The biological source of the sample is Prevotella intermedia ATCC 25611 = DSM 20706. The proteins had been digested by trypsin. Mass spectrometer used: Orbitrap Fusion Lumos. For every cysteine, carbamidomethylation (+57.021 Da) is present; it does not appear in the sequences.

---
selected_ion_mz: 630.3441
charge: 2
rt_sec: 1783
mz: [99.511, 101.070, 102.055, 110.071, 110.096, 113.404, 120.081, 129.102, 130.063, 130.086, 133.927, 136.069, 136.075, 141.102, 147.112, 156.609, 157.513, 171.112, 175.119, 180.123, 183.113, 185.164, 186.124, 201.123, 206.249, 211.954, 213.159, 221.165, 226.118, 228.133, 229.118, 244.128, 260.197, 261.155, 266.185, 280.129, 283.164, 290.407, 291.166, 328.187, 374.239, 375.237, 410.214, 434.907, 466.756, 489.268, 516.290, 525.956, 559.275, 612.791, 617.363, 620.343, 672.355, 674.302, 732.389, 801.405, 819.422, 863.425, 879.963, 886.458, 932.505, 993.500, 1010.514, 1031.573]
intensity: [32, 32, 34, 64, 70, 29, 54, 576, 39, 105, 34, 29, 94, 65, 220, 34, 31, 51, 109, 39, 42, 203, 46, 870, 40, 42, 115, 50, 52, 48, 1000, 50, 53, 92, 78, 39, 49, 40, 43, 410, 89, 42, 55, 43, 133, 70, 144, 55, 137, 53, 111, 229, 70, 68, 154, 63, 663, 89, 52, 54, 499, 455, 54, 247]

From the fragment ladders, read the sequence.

The precursor sits at m/z 630.3441 with charge 2+, so the neutral mass is 1258.674 Da.

In the y series, reading runs from the C-terminus and begins at water plus a proton (19.018):
y1 147.112: +128.094 = K
y2 261.155: +114.043 = N
y3 374.239: +113.084 = L/I
y4 489.268: +115.029 = D
y5 617.363: +128.095 = K
y6 732.389: +115.026 = D
y7 819.422: +87.033 = S
y8 932.505: +113.083 = L/I
y9 1031.573: +99.068 = V
Taking the last y ion from MH+ leaves 228.11 = a gap that may be D + L/I, or E + V, or M + P (this step gives no order)

Series: b; read from: N-terminus; start: a proton (1.007):
b2 229.118: +228.111 = a gap that may be D + L/I, or E + V, or M + P (this step gives no order)
b3 328.187: +99.069 = V
b ion 886.458: +558.271 = an unresolved gap
The whole peptide (MH+ - H2O) lies 355.21 above the last b ion, matching an unresolved gap

That gives [gap 228.111]VLSDKDLNK; these steps do not settle the rest. Any L could be I.

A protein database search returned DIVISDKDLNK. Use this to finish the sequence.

DI accounts for the 228.111 gap (calc. 228.111).
Calculated mass 1258.677 Da; observed 1258.674 Da.

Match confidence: 0.99
Assignments: 147.112 y1; 261.155 y2; 374.239 y3; 489.268 y4; 617.363 y5; 732.389 y6; 819.422 y7; 410.214 y7 2+; 932.505 y8; 466.756 y8 2+; 1031.573 y9; 516.290 y9 2+; 229.118 b2; 328.187 b3; 886.458 b8; 129.102 y1-H2O; 130.086 y1-NH3; 244.128 y2-NH3; 801.405 y7-H2O; 201.123 a2; 185.164 internal-IV-CO; 213.159 internal-IV; 228.133 internal-LN